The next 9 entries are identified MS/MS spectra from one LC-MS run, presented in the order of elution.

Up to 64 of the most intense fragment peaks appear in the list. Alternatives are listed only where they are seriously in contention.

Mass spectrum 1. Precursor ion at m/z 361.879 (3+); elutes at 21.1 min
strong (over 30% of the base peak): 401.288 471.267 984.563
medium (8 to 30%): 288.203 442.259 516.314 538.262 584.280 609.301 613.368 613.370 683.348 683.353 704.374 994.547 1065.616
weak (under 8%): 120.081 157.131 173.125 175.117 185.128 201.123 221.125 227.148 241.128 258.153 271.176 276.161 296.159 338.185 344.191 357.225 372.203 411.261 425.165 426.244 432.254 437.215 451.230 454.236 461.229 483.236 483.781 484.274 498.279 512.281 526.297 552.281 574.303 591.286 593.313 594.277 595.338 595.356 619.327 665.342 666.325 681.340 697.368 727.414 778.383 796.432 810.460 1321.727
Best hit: VTRNPDLIR
Estimated confidence: confident, 99%
Could also be: -
PTMs: none
Calculated mass: 1082.6196 Da
Order taken from the database: none
Peak annotations: y1 175.12; y2 288.20; y3 401.29; y4 516.31; y5 613.37; y6 727.41; y7^2+ 442.26; y8 984.56; b2 201.12; b3 357.23; b4 471.27; b6 683.35; b7 796.43; y2-17 271.18; y5-18 595.36; y8-18^2+ 483.78; y8-17^2+ 484.27; b6-18 665.34; b6-17 666.33

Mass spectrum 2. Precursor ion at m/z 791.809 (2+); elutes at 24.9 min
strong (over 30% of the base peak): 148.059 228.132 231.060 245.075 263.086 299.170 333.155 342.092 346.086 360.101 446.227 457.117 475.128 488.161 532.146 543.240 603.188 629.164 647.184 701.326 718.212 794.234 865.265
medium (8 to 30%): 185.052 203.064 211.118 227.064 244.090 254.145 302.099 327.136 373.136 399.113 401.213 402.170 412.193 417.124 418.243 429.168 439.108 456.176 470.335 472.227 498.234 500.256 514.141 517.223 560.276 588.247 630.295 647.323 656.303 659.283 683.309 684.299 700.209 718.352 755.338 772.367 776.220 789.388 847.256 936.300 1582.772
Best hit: LNAFNSAAGDEDDDE
Estimated confidence: confident, 99%
Could also be: -
PTMs: none
Calculated mass: 1581.6067 Da
Order taken from the database: L1-N2, F4-N5, G9-D13
Peak annotations: y1 148.06; y2 263.09; y7 794.23; y8 865.27; y9 936.30; b2 228.13; b3 299.17; b5 560.28; b6 647.32; b7 718.35; b8 789.39; y2-18 245.08; y3-18 360.10; y4-18 475.13; y7-18 776.22; y8-18 847.26; b6-17 630.30; b7-17 701.33; b8-17 772.37; internal DD-28 203.06; internal DD 231.06; internal AGD 244.09; internal GDE 302.10; internal NAF 333.16; internal DDD 346.09; internal AGDE 373.14; internal GDED 417.12

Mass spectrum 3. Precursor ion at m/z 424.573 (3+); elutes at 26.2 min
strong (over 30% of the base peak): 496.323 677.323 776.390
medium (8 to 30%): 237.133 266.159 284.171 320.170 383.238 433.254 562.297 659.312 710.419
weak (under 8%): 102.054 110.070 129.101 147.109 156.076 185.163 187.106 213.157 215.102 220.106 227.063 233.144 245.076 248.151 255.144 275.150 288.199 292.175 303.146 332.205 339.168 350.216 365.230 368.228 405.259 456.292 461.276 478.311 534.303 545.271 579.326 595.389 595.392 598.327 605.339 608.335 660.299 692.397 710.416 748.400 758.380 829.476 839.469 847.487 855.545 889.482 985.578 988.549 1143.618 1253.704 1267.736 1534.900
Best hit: RYLEDVLVHK
Estimated confidence: confident, 99%
Could also be: -
PTMs: none
Calculated mass: 1270.7034 Da
Order taken from the database: R1-Y2, H9-K10
Peak annotations: y2 284.17; y3 383.24; y4 496.32; y5 595.39; y6 710.42; y7 839.47; b2 320.17; b3 433.25; b4 562.30; b5 677.32; b5^2+ 339.17; b6 776.39; b7 889.48; b8 988.55; y1-18 129.10; y2-18 266.16; y3-18 365.23; y4-18 478.31; y6-18 692.40; b2-17 303.15; b4-17 545.27; b5-18 659.31; b5-17 660.30; b6-18 758.38; a2 292.18; a3 405.26; a4 534.30; a6 748.40; internal DV-28 187.11; internal DV 215.10; internal ED-18 227.06; internal VH 237.13; internal ED 245.08; internal LVH 350.22; imm. E 102.05; imm. H 110.07

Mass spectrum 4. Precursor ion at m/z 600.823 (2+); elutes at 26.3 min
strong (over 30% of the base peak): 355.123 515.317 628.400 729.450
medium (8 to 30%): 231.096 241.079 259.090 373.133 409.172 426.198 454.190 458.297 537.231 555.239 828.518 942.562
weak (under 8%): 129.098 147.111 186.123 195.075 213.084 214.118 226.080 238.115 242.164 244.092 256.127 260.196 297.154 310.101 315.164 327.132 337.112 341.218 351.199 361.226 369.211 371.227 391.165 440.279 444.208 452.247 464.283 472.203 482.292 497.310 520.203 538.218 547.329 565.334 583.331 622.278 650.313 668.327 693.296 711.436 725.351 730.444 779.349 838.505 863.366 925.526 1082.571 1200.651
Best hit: EENVTLGPTLK
Estimated confidence: confident, 99%
Could also be: -
PTMs: none
Calculated mass: 1199.6398 Da
Order taken from the database: P8-T9
Peak annotations: y1 147.11; y2 260.20; y4 458.30; y5 515.32; y6 628.40; y7 729.45; y8 828.52; y9 942.56; b2 259.09; b3 373.13; b4 472.20; y4-18 440.28; y5-18 497.31; y7-18 711.44; y9-17 925.53; b2-18 241.08; b3-18 355.12; b4-18 454.19; b5-18 555.24; b6-18 668.33; b7-18 725.35; a2 231.10; a4 444.21; p 1200.65; internal NV-28 186.12; internal NV 214.12; internal EN-18 226.08; internal EN 244.09; internal GPT 256.13; internal NVT-18 297.15; internal NVT 315.16; internal TLGP 369.21; internal VTLG 371.23

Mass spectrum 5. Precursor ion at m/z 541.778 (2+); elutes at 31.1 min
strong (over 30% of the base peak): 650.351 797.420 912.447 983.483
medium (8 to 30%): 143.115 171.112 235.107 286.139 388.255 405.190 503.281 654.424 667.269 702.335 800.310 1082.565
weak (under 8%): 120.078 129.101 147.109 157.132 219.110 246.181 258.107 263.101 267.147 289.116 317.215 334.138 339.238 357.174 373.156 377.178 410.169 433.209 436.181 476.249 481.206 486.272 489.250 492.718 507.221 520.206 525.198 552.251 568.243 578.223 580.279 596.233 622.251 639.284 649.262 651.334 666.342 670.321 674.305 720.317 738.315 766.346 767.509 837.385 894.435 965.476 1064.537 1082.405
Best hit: VADFFDAAVK
Estimated confidence: confident, 99%
Could also be: -
PTMs: none
Calculated mass: 1081.5444 Da
Order taken from the database: V9-K10
Peak annotations: y2 246.18; y3 317.22; y4 388.26; y5 503.28; y6 650.35; y7 797.42; y8 912.45; y9 983.48; b2 171.11; b3 286.14; b4 433.21; b5 580.28; b7 766.35; b8 837.39; y1-18 129.10; y8-18 894.44; y9-18 965.48; a2 143.12; internal DF-28 235.11; internal DAA 258.11; internal DF 263.10; internal ADF 334.14; internal DAAV 357.17; internal DFF 410.17; internal ADFF 481.21; internal DFFD 525.20; imm. F 120.08

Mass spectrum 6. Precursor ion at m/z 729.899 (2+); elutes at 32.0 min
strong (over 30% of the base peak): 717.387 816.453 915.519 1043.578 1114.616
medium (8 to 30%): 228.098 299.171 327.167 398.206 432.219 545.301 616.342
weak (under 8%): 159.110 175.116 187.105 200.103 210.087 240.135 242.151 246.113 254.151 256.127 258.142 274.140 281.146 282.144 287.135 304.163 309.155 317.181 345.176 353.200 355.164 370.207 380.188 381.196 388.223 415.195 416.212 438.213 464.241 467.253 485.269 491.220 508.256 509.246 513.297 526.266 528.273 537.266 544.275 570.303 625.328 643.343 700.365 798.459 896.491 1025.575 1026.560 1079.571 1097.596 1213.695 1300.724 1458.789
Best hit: ASSVAQVVTALQER
Estimated confidence: confident, 99%
Could also be: -
PTMs: none
Calculated mass: 1457.7838 Da
Order taken from the database: A1-S2
Peak annotations: y1 175.12; y2 304.16; y3 432.22; y4 545.30; y5 616.34; y6 717.39; y7 816.45; y8 915.52; y9 1043.58; y10 1114.62; y11 1213.70; y12 1300.72; b3 246.11; b4 345.18; b5 416.21; b6 544.28; b7 643.34; y2-17 287.14; y3-17 415.20; y4-17 528.27; y6-17 700.37; y7-18 798.46; y9-18 1025.58; y9-17 1026.56; y9-18^2+ 513.30; y10-17 1097.60; b3-18 228.10; b4-18 327.17; b5-18 398.21; b6-18 526.27; b7-18 625.33; b10-18 896.49; a4 317.18; p 1458.79; internal AQ 200.10; internal SVA-18 240.14; internal LQ 242.15; internal SSV-18 256.13; internal SVA 258.14; internal SSV 274.14; internal VAQ 299.17

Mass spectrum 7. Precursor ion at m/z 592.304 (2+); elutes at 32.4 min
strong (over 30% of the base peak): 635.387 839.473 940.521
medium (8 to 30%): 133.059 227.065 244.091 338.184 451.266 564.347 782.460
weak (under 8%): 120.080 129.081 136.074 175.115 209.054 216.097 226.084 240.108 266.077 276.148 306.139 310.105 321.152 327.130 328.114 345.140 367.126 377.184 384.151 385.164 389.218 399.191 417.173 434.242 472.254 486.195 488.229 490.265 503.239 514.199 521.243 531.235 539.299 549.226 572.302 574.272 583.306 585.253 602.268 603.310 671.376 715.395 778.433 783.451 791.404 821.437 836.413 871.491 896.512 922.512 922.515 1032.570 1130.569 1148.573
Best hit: DQTGFAILYR
Estimated confidence: confident, 99%
Could also be: -
PTMs: none
Calculated mass: 1182.6033 Da
Order taken from the database: D1-Q2, Y9-R10
Peak annotations: y2 338.18; y3 451.27; y4 564.35; y5 635.39; y6 782.46; y7 839.47; y8 940.52; b2 244.09; b3 345.14; b5 549.23; y2-17 321.15; y3-17 434.24; y8-18 922.52; b2-18 226.08; b2-17 227.07; b3-18 327.13; b3-17 328.11; b4-18 384.15; a2 216.10; p-18^2+ 583.31; internal TGFA 377.18; internal GFAI 389.22; imm. F 120.08; imm. Y 136.07

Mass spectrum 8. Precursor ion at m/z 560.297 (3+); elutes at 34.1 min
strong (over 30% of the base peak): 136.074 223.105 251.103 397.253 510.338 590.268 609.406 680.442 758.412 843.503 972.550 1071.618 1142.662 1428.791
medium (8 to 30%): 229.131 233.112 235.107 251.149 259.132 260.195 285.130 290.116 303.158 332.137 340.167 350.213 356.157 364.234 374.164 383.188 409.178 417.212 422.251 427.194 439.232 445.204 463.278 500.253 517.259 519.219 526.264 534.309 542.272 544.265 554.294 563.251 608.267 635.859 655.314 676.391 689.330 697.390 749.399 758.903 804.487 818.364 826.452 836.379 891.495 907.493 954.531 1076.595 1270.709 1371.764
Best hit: YSGTGAAVEYAVLHLK
Estimated confidence: confident, 99%
Could also be: -
PTMs: none
Calculated mass: 1677.8726 Da
Order taken from the database: G5-A6, L15-K16
Peak annotations: y2 260.20; y3 397.25; y4 510.34; y5 609.41; y6 680.44; y7 843.50; y7^2+ 422.25; y8 972.55; y9 1071.62; y10 1142.66; y12 1270.71; y12^2+ 635.86; y13 1371.76; y14 1428.79; y15^2+ 758.41; b2 251.10; b4 409.18; b7 608.27; b9 836.38; y8-18 954.53; y15-18^2+ 749.40; b3-18 290.12; b6-18 519.22; b8-18 689.33; b9-18 818.36; a2 223.11; p-18^3+ 554.29; internal YA 235.11; internal LH 251.15; internal LHL 364.23; imm. Y 136.07

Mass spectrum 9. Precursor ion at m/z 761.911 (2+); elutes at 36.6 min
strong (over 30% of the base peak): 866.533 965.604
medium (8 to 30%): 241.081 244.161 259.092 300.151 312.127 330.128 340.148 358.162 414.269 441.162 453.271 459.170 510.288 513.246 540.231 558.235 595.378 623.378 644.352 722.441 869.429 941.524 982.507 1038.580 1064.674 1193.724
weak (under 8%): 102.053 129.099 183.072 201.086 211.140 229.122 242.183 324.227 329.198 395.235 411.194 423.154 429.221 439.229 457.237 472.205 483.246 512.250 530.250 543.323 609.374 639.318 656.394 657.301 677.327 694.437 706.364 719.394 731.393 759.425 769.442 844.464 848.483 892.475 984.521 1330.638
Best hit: EAEEVVPILEGLPK
Estimated confidence: confident, 99%
Could also be: -
PTMs: none
Calculated mass: 1521.8290 Da
Order taken from the database: E1-A2, P7-I8, G11-L12, P13-K14
Peak annotations: y2 244.16; y4 414.27; y5 543.32; y6 656.39; y8 866.53; y9 965.60; y10 1064.67; y11 1193.72; b2 201.09; b3 330.13; b4 459.17; b5 558.24; b6 657.30; b4-18 441.16; b5-18 540.23; internal EE-18 241.08; internal EE 259.09; internal PIL 324.23; internal EEV-18 340.15; internal EEV 358.16; internal PILE 453.27; internal PILEG 510.29; internal PILEGL 623.38

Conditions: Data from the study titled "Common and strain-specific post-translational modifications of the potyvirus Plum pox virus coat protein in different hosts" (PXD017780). Conditions of this sample: material: purified virions; extract: phosphopeptide enrichment (IMAC). Digested with trypsin. Data were collected on TripleTOF 5600.